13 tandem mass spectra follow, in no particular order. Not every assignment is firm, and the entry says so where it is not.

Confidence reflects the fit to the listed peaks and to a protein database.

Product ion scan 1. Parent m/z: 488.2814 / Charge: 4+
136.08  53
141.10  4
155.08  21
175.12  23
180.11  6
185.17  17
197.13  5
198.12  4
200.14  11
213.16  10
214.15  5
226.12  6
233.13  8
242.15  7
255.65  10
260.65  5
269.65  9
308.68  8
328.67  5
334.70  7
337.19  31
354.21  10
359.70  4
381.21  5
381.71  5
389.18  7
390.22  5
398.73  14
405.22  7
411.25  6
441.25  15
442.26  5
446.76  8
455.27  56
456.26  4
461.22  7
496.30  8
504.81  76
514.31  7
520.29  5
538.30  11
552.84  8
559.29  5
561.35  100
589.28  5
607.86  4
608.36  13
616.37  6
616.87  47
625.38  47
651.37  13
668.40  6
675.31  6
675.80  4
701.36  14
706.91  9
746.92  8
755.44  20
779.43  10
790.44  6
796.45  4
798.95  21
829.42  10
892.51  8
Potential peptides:
* GPAKSPYQLVLQHSRLR | very high
Modified residues: none
Chemical formula: C87H144N28O23
Theoretical neutral mass: 1949.0959 Da
Precursor mass error: +0.3 ppm
Peaks accounted for:
y1 +R: 175.12
y5: 668.40
y5^2: 334.70
y6 +Q: 796.45
y6^2: 398.73
y7^2 +L: 455.27
y8^2 +V: 504.81
y9^2 +L: 561.35
y10^2 +Q: 625.38
y11^2 +Y: 706.91
y12^2 +P: 755.44
y13^2 +S: 798.95
b2 +GP: 155.08
b3 +A: 226.12
b4 +K: 354.21
b5 +S: 441.25
b6 +P: 538.30
b6^2: 269.65
b7 +Y: 701.36
b8 +Q: 829.42
y4-NH3: 514.31
y5-NH3: 651.37
y6-NH3: 779.43
y6-NH3^2: 390.22
y7-NH3: 892.51
y7-NH3^2: 446.76
y8-NH3^2: 496.30
y9-NH3^2: 552.84
y10-H2O^2: 616.37
y10-NH3^2: 616.87
y12-NH3^2: 746.92
y13-NH3^2: 790.44
b4-NH3: 337.19
b6-H2O: 520.29
b6-H2O^2: 260.65
a3: 198.12
internal LV-CO: 185.17
internal AK: 200.14
internal LV: 213.16
internal QL-CO: 214.15
internal QL: 242.15
internal PYQ: 389.18
immonium Y: 136.08

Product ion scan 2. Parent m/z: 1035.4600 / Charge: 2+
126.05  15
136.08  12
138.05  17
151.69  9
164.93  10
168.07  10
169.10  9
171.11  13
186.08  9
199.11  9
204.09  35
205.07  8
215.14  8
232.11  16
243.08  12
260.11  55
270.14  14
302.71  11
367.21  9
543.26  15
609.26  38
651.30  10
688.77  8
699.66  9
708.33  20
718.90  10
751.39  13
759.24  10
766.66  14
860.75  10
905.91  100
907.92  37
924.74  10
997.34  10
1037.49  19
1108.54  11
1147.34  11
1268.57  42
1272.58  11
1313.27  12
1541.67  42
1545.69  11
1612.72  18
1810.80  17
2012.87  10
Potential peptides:
* VC[+57.0215]PTAC[+57.0215]IC[+57.0215]ATDIVSC[+57.0215]TNK | high
Modified residues: carbamidomethylation on C2, carbamidomethylation on C6, carbamidomethylation on C8 and carbamidomethylation on C15
Chemical formula: C82H140N24O30S4
Theoretical neutral mass: 2068.9050 Da
Precursor mass error: +0.2 ppm
Peaks accounted for:
y5: 609.26
y6 +V: 708.33
y9 +TDI: 1037.49
y10 +A: 1108.54
y11 +C[+57.0215]: 1268.57
y13 +C[+57.0215]I: 1541.67
y14 +A: 1612.72
y16 +PT: 1810.80
y16^2: 905.91
b2 +VC[+57.0215]: 260.11
a2: 232.11
internal PT-CO: 171.11
internal PT: 199.11
internal PTA: 270.14
internal PTAC[+57.0215]I: 543.26

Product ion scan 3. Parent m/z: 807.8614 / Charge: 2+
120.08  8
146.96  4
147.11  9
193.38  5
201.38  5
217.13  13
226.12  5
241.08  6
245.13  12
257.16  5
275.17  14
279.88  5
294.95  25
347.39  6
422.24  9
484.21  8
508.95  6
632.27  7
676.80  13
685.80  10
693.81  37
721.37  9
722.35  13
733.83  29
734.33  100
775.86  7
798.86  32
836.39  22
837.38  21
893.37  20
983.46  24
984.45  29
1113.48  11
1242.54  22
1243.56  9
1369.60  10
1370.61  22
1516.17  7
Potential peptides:
* FPQEEFDGN[+0.9840]QFQK | low
* FPQEEFDGNQ[+0.9840]FQK | low
Localization is not certain.
Peaks accounted for under the best match:
y1 +K: 147.11
y2 +Q: 275.17
y3 +F: 422.24
y6 +GN[+0.9840]Q: 722.35
y7 +D: 837.38
y8 +F: 984.45
y9 +E: 1113.48
y10 +E: 1242.54
y11 +Q: 1370.61
y11^2: 685.80
y12^2 +P: 734.33
b2 +FP: 245.13
b7: 893.37
y2-H2O: 257.16
y11-H2O^2: 676.80
b4-H2O: 484.21
a2: 217.13
parent-H2O^2: 798.86
immonium F: 120.08

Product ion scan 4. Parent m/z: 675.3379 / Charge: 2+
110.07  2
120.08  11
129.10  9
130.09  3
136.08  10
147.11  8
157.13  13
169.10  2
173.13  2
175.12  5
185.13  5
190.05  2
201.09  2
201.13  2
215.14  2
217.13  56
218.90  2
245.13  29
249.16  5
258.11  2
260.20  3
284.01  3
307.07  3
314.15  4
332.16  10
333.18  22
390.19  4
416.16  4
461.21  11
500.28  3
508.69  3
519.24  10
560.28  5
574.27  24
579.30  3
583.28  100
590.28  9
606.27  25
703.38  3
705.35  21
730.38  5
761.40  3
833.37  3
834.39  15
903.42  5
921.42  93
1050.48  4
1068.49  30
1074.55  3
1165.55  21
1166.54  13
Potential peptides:
* LAPFSEVSADGEK | very high
Modified residues: none
Chemical formula: C59H92N14O22
Theoretical neutral mass: 1348.6511 Da
Precursor mass error: +7.5 ppm
Peaks accounted for:
y1 +K: 147.11
y3 +GE: 333.18
y5 +AD: 519.24
y6 +S: 606.27
y7 +V: 705.35
y8 +E: 834.39
y9 +S: 921.42
y9^2: 461.21
y10 +F: 1068.49
y11 +P: 1165.55
y11^2: 583.28
b2 +LA: 185.13
y1-H2O: 129.10
y1-NH3: 130.09
y9-H2O: 903.42
y10-H2O: 1050.48
y11-H2O^2: 574.27
a2: 157.13
internal AP: 169.10
internal PF-CO: 217.13
internal PF: 245.13
internal PFS-H2O: 314.15
internal PFS: 332.16
immonium F: 120.08

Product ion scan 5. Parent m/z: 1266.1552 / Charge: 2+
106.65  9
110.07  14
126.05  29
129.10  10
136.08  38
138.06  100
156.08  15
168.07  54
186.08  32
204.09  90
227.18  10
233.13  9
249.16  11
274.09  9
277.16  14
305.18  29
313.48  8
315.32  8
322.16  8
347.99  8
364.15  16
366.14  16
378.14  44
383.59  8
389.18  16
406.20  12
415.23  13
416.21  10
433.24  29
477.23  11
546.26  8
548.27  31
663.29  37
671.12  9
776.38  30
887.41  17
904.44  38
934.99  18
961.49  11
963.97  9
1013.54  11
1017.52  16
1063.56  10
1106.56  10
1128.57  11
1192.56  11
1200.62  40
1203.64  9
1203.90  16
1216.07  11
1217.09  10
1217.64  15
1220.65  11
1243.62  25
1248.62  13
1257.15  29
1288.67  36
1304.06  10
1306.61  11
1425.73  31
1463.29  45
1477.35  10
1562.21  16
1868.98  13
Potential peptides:
* YLETGVTGTALHASLIQIDDQTGK | very high
Modified residues: none
Chemical formula: C110H179N29O39
Theoretical neutral mass: 2530.2915 Da
Precursor mass error: +1.7 ppm
Peaks accounted for:
y3 +TGK: 305.18
y4 +Q: 433.24
y5 +D: 548.27
y6 +D: 663.29
y7 +I: 776.38
y8 +Q: 904.44
y9 +I: 1017.52
y11 +SL: 1217.64
y12 +A: 1288.67
y13 +H: 1425.73
y21^2: 1063.56
b2 +YL: 277.16
b3 +E: 406.20
b11: 1106.56
b12 +H: 1243.62
b18: 1868.98
b18^2: 934.99
y1-H2O: 129.10
y4-H2O: 415.23
y4-NH3: 416.21
y8-NH3: 887.41
y11-NH3: 1200.62
b5-H2O: 546.26
a2: 249.16
parent-H2O^2: 1257.15
internal LI: 227.18
immonium H: 110.07
immonium Y: 136.08

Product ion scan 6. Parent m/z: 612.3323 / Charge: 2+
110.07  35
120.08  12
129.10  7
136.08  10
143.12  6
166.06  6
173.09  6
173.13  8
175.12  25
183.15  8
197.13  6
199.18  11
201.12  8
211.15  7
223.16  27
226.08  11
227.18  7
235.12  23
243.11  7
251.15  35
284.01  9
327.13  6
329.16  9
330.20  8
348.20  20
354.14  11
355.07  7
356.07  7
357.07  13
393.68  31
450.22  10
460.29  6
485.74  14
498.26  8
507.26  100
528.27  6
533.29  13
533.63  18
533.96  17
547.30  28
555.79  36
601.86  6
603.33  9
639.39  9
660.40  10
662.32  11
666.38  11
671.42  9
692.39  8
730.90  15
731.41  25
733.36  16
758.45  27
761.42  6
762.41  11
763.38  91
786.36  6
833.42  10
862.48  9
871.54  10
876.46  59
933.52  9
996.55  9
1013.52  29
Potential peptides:
* LPHITDVSWR | very high
Modified residues: none
Chemical formula: C56H86N16O15
Theoretical neutral mass: 1222.6459 Da
Precursor mass error: +3.4 ppm
Peaks accounted for:
y1 +R: 175.12
y4 +VSW: 547.30
y5 +D: 662.32
y6 +T: 763.38
y7 +I: 876.46
y8 +H: 1013.52
y8^2: 507.26
y9^2 +P: 555.79
b2 +LP: 211.15
b3 +H: 348.20
y8-H2O^2: 498.26
b3-H2O: 330.20
a2: 183.15
parent-H2O^2: 603.33
internal HI-CO: 223.16
internal PH: 235.12
internal HI: 251.15
immonium H: 110.07

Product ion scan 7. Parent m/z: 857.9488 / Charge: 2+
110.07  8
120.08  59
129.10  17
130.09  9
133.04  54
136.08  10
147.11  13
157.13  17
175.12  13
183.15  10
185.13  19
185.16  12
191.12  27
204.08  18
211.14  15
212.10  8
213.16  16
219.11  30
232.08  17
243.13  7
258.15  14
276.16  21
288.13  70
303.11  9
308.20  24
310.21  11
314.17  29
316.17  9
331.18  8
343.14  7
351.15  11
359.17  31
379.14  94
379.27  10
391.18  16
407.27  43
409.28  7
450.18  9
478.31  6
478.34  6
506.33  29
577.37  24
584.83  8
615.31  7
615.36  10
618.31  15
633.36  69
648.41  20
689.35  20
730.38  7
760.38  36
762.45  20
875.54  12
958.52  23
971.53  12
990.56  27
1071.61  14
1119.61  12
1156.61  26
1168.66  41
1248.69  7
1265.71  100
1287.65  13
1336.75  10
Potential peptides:
* FAC[+57.0215]APPLVVAANIDEK | very high
Modified residues: carbamidomethylation on C3
Chemical formula: C77H123N19O23S
Theoretical neutral mass: 1713.8760 Da
Precursor mass error: +4.1 ppm
Peaks accounted for:
y1 +K: 147.11
y2 +E: 276.16
y3 +D: 391.18
y5 +NI: 618.31
y6 +A: 689.35
y7 +A: 760.38
y9 +VV: 958.52
y10 +L: 1071.61
y11 +P: 1168.66
y11^2: 584.83
y12 +P: 1265.71
y12^2: 633.36
y13 +A: 1336.75
b2 +FA: 219.11
b3 +C[+57.0215]: 379.14
b4 +A: 450.18
y1-H2O: 129.10
y1-NH3: 130.09
y2-H2O: 258.15
y12-NH3: 1248.69
a2: 191.12
a3: 351.15
internal PL-CO: 183.15
internal LV-CO: 185.16
internal AC[+57.0215]-CO: 204.08
internal PL: 211.14
internal LV: 213.16
internal AC[+57.0215]: 232.08
internal AC[+57.0215]A: 303.11
internal PPL: 308.20
internal PLV: 310.21
internal PPLV: 407.27
internal PLVV: 409.28
internal PPLVV: 506.33
internal PPLVVA: 577.37
immonium F: 120.08
immonium C(cam): 133.04

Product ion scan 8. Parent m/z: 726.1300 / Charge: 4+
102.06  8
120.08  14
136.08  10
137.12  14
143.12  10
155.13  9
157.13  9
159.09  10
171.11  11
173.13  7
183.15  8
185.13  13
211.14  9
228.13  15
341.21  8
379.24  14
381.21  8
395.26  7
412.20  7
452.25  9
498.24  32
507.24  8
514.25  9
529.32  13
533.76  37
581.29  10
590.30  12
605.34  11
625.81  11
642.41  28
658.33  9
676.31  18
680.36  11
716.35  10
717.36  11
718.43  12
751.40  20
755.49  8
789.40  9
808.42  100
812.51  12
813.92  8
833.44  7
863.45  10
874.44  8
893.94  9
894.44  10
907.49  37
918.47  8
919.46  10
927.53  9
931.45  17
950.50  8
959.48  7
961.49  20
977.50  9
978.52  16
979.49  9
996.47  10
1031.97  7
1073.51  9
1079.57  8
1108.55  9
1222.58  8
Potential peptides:
* [+43.0058]-EELRRLAPITSDPTEATAVGAVEASFK | high
Modified residues: carbamylation on the N-terminus
Chemical formula: C125H205N35O44
Theoretical neutral mass: 2900.4880 Da
Precursor mass error: +1.0 ppm
Peaks accounted for:
y3 +SFK: 381.21
y4 +A: 452.25
y5 +E: 581.29
y6 +V: 680.36
y7 +A: 751.40
y8 +G: 808.42
y9 +V: 907.49
y10 +A: 978.52
y11 +T: 1079.57
y10-NH3: 961.49
internal AVG: 228.13
internal LAPI: 395.26
internal PITSD: 514.25
immonium E: 102.06
immonium F: 120.08

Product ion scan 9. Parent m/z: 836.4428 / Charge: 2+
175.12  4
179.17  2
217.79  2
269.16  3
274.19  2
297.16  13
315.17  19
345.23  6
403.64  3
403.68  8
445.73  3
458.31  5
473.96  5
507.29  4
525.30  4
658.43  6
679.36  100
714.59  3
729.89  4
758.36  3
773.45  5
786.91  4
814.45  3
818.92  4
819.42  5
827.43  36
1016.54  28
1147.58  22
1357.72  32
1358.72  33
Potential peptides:
* VGGTPLMNEDSILAVR | very high
Modified residues: none
Chemical formula: C71H122N20O24S
Theoretical neutral mass: 1670.8662 Da
Precursor mass error: +2.9 ppm
Peaks accounted for:
y1 +R: 175.12
y2 +V: 274.19
y3 +A: 345.23
y4 +L: 458.31
y6 +SI: 658.43
y7 +D: 773.45
y9 +NE: 1016.54
y10 +M: 1147.58
y12 +PL: 1357.72
y12^2: 679.36
y13^2 +T: 729.89
y15^2 +GG: 786.91
b4: 315.17
b6 +PL: 525.30
b4-H2O: 297.16
b6-H2O: 507.29
parent-H2O^2: 827.43
y12 iso1: 1358.72

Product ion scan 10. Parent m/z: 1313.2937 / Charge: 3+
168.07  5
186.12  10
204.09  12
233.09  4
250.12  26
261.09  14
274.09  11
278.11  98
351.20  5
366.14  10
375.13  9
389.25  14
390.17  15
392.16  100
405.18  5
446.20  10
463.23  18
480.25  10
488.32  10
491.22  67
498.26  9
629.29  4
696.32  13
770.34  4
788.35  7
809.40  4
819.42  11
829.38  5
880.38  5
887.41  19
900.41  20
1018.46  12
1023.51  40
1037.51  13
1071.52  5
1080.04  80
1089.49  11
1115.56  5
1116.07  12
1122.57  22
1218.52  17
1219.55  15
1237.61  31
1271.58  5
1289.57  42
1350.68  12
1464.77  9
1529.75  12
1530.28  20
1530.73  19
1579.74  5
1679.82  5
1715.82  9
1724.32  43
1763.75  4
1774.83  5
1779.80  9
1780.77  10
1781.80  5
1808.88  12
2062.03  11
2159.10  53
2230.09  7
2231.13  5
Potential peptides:
* NYNVPYEPDSVVMAEAPPGVETDLIDVGFTDDVKKGG | high
Modified residues: none
Chemical formula: C174H265N41O61S
Theoretical neutral mass: 3936.8615 Da
Precursor mass error: -0.6 ppm
Peaks accounted for:
y4: 389.25
y5 +V: 488.32
y8 +TDD: 819.42
y10 +GF: 1023.51
y11 +V: 1122.57
y12 +D: 1237.61
y13 +I: 1350.68
y16 +TDL: 1679.82
y17 +E: 1808.88
y20 +PGV: 2062.03
y21 +P: 2159.10
y21^2: 1080.04
y22 +A: 2230.09
y22^2: 1115.56
y30^2: 1529.75
y33^2 +PYE: 1724.32
b2 +NY: 278.11
b3 +N: 392.16
b4 +V: 491.22
b7 +PYE: 880.38
b14: 1579.74
b16 +EA: 1779.80
y21-NH3^2: 1071.52
y33-NH3^2: 1715.82
b2-NH3: 261.09
b3-NH3: 375.13
a2: 250.12
a4: 463.23
internal KG: 186.12
internal PPGV: 351.20
internal PYE: 390.17
internal PPGVE: 480.25
internal PDSVVM: 629.29
y22^2 iso1: 1116.07

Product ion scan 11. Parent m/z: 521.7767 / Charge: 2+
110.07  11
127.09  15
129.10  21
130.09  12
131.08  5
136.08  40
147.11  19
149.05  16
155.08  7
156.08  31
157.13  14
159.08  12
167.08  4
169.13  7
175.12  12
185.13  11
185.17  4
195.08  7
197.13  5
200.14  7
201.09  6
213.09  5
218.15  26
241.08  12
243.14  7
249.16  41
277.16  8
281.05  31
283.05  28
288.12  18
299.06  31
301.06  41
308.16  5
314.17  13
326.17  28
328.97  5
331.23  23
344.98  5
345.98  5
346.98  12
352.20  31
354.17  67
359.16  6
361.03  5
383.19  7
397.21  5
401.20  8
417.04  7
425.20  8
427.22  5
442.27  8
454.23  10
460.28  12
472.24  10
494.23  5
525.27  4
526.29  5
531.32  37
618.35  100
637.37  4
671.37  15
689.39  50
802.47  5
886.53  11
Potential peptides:
* [-17.0265]-QELASAELAK | very high
Modified residues: cyclisation to pyroglutamate on the N-terminus
Chemical formula: C45H75N11O17
Theoretical neutral mass: 1041.5342 Da
Precursor mass error: +4.4 ppm
Peaks accounted for:
y1 +K: 147.11
y2 +A: 218.15
y3 +L: 331.23
y4 +E: 460.28
y5 +A: 531.32
y6 +S: 618.35
y7 +A: 689.39
y8 +L: 802.47
b2 +[-17.0265]-QE: 241.08
b3 +L: 354.17
b4 +A: 425.20
y1-H2O: 129.10
y1-NH3: 130.09
y2-H2O: 200.14
y4-H2O: 442.27
y7-H2O: 671.37
b5-H2O: 494.23
a2: 213.09
a3: 326.17
a4: 397.21
internal AS-CO: 131.08
internal LA-CO: 157.13
internal AS: 159.08
internal LA: 185.13
internal AE: 201.09
internal EL: 243.14
internal SAE: 288.12
internal ELA: 314.17
internal ASAE: 359.16
internal ELAS: 401.20

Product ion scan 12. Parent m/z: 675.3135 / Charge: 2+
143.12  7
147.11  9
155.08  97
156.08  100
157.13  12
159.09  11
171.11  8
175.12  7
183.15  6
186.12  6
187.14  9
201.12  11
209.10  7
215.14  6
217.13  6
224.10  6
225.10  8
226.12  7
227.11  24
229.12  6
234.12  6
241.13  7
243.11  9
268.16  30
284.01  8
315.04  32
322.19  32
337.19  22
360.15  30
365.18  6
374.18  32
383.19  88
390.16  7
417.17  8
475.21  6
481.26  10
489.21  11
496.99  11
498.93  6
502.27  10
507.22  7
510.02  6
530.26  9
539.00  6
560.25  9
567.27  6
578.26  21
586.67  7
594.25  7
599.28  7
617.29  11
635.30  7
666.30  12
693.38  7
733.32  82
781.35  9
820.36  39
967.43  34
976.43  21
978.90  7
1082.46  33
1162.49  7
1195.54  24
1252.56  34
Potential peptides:
* PGLDFSPFDFAH | very high
Modified residues: none
Chemical formula: C65H84N14O18
Theoretical neutral mass: 1348.6088 Da
Precursor mass error: +2.7 ppm
Peaks accounted for:
y1 +H: 156.08
y2 +A: 227.11
y3 +F: 374.18
y4 +D: 489.21
y6 +PF: 733.32
y7 +S: 820.36
y8 +F: 967.43
y9 +D: 1082.46
y10 +L: 1195.54
y11 +G: 1252.56
b2 +PG: 155.08
b3 +L: 268.16
b4 +D: 383.19
b5 +F: 530.26
b6 +S: 617.29
b9 +PFD: 976.43
y2-H2O: 209.10
y8-H2O^2: 475.21
b4-H2O: 365.18
b6-H2O: 599.28
a5: 502.27
parent-H2O^2: 666.30
internal GL-CO: 143.12
internal GL: 171.11
internal LD-CO: 201.12
internal LD: 229.12
internal PFD: 360.15
internal PFDFA: 578.26

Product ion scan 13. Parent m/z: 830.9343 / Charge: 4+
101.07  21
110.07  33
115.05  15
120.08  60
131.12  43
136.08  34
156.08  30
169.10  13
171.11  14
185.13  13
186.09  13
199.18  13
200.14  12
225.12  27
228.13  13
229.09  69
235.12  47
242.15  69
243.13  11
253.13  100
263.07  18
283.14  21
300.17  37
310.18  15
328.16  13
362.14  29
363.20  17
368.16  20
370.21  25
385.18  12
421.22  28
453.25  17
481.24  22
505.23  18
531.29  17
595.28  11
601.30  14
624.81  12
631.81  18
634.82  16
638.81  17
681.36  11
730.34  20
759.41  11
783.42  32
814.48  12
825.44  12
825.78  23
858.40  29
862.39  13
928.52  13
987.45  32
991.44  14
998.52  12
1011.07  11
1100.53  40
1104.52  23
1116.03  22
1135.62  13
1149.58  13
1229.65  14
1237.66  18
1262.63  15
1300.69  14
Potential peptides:
* GGNVGINSFGFGGSNVHIILRPNTQPPPAPAPH selected as M+1 | high
Modified residues: none
Chemical formula: C149H227N45O42
Theoretical neutral mass: 3318.7010 Da
Peaks accounted for:
y1 +H: 156.08
y2 +P: 253.13
y4 +PA: 421.22
y8: 783.42
y17^2: 928.52
y22^2: 1135.62
y24^2 +GF: 1237.66
y24^3: 825.44
b2 +GG: 115.05
b3 +N: 229.09
b4 +V: 328.16
b5 +G: 385.18
y2-H2O: 235.12
y13-H2O^2: 681.36
b5-NH3: 368.16
b6-NH3: 481.24
b7-NH3: 595.28
a4: 300.17
internal PPPA: 363.20
internal PPPAPA: 531.29
immonium Q: 101.07
immonium H: 110.07
immonium F: 120.08
y24^3 iso1: 825.78

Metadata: The specimen is from Homo sapiens. Dissociation method: HCD.